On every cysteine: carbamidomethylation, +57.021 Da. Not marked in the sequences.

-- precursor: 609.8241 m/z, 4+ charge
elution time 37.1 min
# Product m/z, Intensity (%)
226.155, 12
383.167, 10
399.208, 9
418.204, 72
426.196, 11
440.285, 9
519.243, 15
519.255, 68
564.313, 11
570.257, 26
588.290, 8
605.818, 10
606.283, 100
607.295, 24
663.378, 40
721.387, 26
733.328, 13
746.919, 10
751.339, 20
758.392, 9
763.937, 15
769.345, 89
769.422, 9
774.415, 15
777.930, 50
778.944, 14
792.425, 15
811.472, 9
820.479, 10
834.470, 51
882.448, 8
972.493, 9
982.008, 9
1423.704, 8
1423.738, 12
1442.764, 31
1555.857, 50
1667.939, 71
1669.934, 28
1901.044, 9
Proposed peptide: KPTLVYEERPVELLYSTGADR
How sure: probable
PTMs: none; Formula: C109H174N28O35; Calculated monoisotopic mass: 2435.2696 Da; Explained intensity: 57%; Backbone bonds with an ion: 8 of 20; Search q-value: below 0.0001; Species: Caulobacter vibrioides; Observed mass: 2435.267 Da; Residues whose order the peaks leave open: K1-P2, T3-L4, V5-E12, G18-R21
Fragment annotation: 226.155 is b(2)+ | 418.204 is y(4)+ | 440.285 is b(4)+ | 519.255 is y(5)+ | 606.283 is y(6)+ | 721.387 is b(12)++ | 751.339 is y(7)-H2O+ | 769.345 is y(7)+ | 769.422 is b(13)-NH3++ | 777.930 is b(13)++ | 834.470 is b(14)++ | 1667.939 is b(14)+

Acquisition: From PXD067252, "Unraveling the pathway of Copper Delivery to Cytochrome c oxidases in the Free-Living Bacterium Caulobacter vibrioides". The material is from Caulobacter vibrioides NA1000. Cleavage enzyme: trypsin. Recorded on timsTOF Pro.